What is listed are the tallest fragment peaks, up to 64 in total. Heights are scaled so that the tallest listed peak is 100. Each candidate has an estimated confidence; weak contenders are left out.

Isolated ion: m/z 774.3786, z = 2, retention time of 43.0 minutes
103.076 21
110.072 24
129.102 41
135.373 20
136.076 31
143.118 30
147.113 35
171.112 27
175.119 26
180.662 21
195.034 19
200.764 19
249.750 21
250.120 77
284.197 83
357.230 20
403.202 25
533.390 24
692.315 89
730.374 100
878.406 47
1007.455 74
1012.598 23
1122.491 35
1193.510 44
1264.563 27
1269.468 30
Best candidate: GILAADESVGTM(+57.02)GNR
Match confidence: tentative, 55%
Could also be: none
Precursor neutral mass: 1546.743 Da
Peak labels: {"y6+": 692.315, "b3+": 284.197, "y9+": 1007.455, "y8+": 878.406, "y11+": 1193.510, "y10+": 1122.491, "a2+": 143.118, "y12+": 1264.563, "b2+": 171.112, "y1+": 175.119}

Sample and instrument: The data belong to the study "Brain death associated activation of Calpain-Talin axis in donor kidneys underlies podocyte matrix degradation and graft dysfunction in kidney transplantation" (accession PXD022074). organism=Homo sapiens. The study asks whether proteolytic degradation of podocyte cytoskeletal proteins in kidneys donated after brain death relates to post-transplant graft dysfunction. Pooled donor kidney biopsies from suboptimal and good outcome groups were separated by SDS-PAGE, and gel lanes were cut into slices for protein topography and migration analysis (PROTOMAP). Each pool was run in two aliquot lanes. Recorded for this sample: run type: fraction series; material: kidney cortex biopsy, pooled; fraction: gel slice 16. The enzyme used for digestion was trypsin. Instrument = Q Exactive HF.